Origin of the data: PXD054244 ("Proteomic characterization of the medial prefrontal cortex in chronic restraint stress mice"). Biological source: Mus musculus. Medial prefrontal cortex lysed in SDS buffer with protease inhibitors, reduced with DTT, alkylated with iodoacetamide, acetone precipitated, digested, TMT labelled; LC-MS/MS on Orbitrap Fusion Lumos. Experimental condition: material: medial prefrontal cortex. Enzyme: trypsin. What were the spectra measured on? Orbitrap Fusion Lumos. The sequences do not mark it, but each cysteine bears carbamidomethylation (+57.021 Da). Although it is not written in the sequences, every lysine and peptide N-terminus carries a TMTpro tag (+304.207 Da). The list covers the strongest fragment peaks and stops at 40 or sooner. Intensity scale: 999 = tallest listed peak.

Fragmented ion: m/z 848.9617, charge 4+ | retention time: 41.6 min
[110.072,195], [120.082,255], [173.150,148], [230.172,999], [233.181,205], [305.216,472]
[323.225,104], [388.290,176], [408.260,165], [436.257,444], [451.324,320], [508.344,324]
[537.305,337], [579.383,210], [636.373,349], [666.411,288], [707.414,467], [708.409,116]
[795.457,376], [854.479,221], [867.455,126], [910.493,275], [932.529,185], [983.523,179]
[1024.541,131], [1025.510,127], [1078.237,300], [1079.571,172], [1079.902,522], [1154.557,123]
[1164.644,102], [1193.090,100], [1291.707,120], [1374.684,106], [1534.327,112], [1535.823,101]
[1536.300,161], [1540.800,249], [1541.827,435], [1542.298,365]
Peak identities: y1 = 451.324, y2 = 508.344, y3 = 579.383, y4 = 666.411, y5 = 795.457, y6 = 910.493, y7 = 1025.510, y8 = 1154.557, b1 = 436.257, b2 = 537.305, b3 = 636.373, b4 = 707.414, b5 = 854.479, b6 = 983.523, b9 = 1374.684, a1 = 408.260, Imm-F = 120.082, intact tag = 305.216
Candidate sequences:
#1 MTVAFEFEDKKEDDESAGK | 0.99
PTMs: only the fixed ones | Elemental formula: C125[13C]28H242N26[15N]8O48S | Theoretical neutral mass: 3391.7964 Da | Explained intensity: 50% | Bond coverage: 15 of 18 | Protein: Leucine-rich repeat-containing protein 7 (Lrrc7, Q80TE7) | Position in protein: 457-475 | Organism: Mus musculus | Order not fixed by the main ion series: F7-D9